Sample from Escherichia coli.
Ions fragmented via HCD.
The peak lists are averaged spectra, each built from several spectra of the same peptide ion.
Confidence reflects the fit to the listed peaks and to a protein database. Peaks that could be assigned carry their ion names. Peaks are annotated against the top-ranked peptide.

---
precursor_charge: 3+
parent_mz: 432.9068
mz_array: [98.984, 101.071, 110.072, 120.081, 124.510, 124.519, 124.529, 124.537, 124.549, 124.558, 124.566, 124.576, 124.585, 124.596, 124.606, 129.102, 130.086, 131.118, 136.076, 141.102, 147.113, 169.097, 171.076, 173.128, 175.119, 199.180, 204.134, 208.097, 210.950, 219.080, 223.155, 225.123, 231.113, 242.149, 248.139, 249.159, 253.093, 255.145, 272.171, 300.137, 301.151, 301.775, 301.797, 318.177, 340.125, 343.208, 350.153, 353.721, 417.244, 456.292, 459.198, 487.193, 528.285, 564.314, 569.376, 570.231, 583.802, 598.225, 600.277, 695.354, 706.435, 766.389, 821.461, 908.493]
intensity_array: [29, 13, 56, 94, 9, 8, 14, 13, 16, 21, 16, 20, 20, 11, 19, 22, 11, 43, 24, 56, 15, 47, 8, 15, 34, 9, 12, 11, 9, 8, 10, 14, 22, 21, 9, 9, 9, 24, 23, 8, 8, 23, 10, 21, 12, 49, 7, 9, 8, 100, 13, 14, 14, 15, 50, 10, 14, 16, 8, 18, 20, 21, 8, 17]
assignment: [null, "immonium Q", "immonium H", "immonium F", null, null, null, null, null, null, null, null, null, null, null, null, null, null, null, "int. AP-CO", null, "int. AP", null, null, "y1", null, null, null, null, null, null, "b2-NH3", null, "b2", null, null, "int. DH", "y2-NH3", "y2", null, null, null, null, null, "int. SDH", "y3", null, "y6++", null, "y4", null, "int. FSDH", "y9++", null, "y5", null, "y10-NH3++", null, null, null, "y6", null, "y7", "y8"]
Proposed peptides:
#1 IQFSDHIIAPR - high
Chemical formula: C59H93N17O16; Calculated mass: 1295.6986 Da; Bonds covered: 9 of 10; Source protein: Metal-binding protein ZinT (zinT, P76344); Protein positions: 162-172; Taxon: Escherichia coli; Residues whose order the peaks leave open: I1-Q2